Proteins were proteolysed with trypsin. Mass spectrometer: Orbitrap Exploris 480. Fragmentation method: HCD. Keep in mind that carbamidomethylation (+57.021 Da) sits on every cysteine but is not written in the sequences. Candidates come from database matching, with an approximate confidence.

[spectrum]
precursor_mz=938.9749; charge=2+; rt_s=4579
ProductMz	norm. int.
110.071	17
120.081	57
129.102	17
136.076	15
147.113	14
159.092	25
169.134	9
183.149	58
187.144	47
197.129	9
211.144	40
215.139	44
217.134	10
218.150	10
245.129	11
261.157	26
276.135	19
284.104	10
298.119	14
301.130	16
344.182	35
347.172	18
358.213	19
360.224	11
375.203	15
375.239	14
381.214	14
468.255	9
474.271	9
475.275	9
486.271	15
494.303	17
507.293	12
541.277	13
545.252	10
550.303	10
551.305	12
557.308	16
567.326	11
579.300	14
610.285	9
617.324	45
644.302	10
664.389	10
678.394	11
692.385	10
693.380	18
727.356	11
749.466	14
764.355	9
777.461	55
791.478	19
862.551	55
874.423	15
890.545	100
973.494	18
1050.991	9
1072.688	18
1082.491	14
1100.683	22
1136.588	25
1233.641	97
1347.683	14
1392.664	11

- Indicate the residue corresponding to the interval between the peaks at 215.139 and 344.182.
  Between the peaks lies a gap of 129.043, matching glutamate (E), for which the residue mass is 129.043.

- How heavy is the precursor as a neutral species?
  By the relation M = (m/z − 1.00728) × 2, M is 1875.935 Da.

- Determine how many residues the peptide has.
  16 amino acid residues.

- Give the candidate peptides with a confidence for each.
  {"TLEWNPPFAQWFVGGK": 0.99}

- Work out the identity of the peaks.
    120.081 immonium F
  129.102 y1-H2O
  147.113 y1
  159.092 immonium W
  187.144 a2
  197.129 b2-H2O
  215.139 b2
  261.157 y3
  344.182 b3
  347.172 internal FAQ
  360.224 y4
  507.293 y5
  541.277 internal PPFAQ
  617.324 y11(2+)
  644.302 b5
  727.356 internal PPFAQW
  1136.588 y10
  1233.641 y11
  1347.683 y12

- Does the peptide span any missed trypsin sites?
  Zero missed sites.

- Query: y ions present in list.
  y1, y3, y4, y5, y10, y11 and y12.

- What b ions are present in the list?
  b2, b3 and b5.